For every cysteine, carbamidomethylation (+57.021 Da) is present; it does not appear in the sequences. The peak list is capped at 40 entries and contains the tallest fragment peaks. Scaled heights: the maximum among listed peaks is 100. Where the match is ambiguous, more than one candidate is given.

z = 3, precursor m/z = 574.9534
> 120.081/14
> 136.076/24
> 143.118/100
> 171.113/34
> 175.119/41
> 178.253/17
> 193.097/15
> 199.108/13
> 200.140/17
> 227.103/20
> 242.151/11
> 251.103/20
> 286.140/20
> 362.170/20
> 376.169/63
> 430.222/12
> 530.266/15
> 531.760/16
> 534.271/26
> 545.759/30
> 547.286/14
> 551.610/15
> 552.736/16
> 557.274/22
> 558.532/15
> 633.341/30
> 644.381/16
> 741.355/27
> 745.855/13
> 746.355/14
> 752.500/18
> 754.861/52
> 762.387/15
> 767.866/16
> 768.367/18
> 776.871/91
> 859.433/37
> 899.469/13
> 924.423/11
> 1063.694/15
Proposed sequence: AVAAATVELPEVMVER, carrying a calcium ion in place of two protons (+37.947 Da) at an undetermined site
P(correct): 0.40
Neutral mass: 1721.838 Da
Interpreted peaks: a2 143.118, b2 171.113, y1 175.119, internal PE-CO 199.108, internal PE 227.103, b3 242.151, y7^2 430.222, y4 534.271, y5 633.341, y13^2 741.355, y6 762.387, y14-H2O^2 767.866, y14-NH3^2 768.367, y14^2 776.871, y7 859.433

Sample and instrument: Sample organism: Moorella thermoacetica ATCC 39073. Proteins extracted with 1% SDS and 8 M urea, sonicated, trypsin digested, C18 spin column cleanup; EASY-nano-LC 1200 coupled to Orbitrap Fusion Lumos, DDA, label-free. For digestion, trypsin was used. Tandem mass spectra were obtained on Orbitrap Fusion Lumos by means of HCD fragmentation.